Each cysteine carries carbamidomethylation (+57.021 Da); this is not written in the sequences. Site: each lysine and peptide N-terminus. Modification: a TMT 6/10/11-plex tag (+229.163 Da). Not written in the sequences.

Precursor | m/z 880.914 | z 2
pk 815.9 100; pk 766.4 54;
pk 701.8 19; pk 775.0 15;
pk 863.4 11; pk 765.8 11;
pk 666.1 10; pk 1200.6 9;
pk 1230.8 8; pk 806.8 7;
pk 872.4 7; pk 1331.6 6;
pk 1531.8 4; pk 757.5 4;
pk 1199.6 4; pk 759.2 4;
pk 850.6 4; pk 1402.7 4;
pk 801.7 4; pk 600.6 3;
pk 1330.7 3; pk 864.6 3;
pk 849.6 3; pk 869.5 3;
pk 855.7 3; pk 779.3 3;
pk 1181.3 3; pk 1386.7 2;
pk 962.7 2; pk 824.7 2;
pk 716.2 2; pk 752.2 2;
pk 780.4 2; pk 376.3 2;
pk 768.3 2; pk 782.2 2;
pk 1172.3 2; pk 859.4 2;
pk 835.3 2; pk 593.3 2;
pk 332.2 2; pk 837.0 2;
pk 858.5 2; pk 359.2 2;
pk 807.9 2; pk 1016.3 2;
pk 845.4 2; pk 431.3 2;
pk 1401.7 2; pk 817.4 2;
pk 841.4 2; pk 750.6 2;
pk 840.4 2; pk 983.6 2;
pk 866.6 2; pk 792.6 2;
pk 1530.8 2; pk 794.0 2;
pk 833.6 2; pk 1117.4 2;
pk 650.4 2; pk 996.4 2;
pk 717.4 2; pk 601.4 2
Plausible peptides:
- ESFGEDTGFMAEVL, 0.99
Modified residues: only the fixed ones
Calculated mass: 1759.8178 Da
Bonds covered: 5 of 13
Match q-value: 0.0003
From protein: Cytochrome P450 2D26 (Cyp2d26, P10634)
Residues: 214-227
Taxon: Rattus norvegicus
Measured neutral mass: 1759.813 Da
Specificity: one end was not made by the enzyme
Residues the ladder does not order: S2-E5, D6-T7, G8-F9, A11-L14
Fragment annotation: 766.4 = y7; 779.3 = b5; 849.6 = y8-18; 1199.6 = b9; 1330.7 = b10; 1402.7 = y13

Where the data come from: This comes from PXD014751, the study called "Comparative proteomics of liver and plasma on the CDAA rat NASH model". The sample was prepared from Rattus norvegicus. Sample details: strain: Han Wistar (RjHan:WI); time: 12 weeks on diet; diet: CDAA and CSAA animals mixed in one TMT plex. Digestion enzyme: trypsin. Fragmentation by CID; spectra measured on Orbitrap Fusion Lumos. Fragments were measured at unit resolution, so match them within 0.5 m/z.